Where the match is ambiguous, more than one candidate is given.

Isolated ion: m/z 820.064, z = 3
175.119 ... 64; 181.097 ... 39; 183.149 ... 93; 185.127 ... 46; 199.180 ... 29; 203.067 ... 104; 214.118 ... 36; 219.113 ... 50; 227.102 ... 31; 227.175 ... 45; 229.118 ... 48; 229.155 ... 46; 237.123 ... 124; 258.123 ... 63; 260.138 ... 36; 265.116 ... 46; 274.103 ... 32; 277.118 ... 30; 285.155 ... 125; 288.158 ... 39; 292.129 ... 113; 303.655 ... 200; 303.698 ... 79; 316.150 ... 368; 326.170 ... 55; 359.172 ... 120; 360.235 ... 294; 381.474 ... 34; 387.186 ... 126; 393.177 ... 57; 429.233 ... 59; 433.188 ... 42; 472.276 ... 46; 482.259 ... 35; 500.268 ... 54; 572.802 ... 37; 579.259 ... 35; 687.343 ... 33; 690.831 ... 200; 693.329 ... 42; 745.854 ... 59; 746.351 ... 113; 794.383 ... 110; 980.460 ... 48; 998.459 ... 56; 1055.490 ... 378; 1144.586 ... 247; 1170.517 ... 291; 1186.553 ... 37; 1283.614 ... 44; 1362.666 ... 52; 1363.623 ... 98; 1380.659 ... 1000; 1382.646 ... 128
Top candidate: SDILAWTYQPIDGGFTMSDGKR (99%)
Modified residues: none | Formula: C109H164N28O35S | Explained intensity: 74% | Cleavages seen: 13 of 21 | Protein match: CDP-diglyceride synthetase (SMU_1593c, Q8DT06) | Species: Streptococcus mutans | Precursor neutral mass: 2457.170 Da
Assignments: 175.119 y1; 185.127 internal LA; 199.180 internal IL-CO; 203.067 b2; 227.175 internal IL; 229.118 internal DI; 237.123 internal TY-CO; 258.123 internal AW; 265.116 internal TY; 288.158 a3; 292.129 internal YQ; 316.150 b3; 326.170 internal PID; 359.172 internal AWT; 360.235 y3; 393.177 internal TYQ; 429.233 b4; 472.276 a5; 482.259 b5-H2O; 500.268 b5; 579.259 internal WTYQ; 690.831 y13++; 693.329 y6; 745.854 y14-H2O++; 746.351 y14-NH3++; 794.383 y7; 980.460 y9-H2O; 998.459 y9; 1055.490 y10; 1170.517 y11; 1283.614 y12; 1363.623 y13-NH3; 1380.659 y13

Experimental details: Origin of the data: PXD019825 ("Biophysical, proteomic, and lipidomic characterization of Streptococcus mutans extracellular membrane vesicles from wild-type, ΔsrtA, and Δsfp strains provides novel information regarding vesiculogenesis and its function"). The analysed material came from Streptococcus mutans serotype C. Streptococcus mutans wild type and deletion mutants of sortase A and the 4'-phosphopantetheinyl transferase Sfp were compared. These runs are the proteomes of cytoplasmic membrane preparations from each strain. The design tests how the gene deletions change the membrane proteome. Recorded for this sample: material: cytoplasmic membrane; medium: Terleckyj defined medium; genotype: wild type. The protein sample was treated with trypsin for digestion. MS instrument: Q Exactive HF.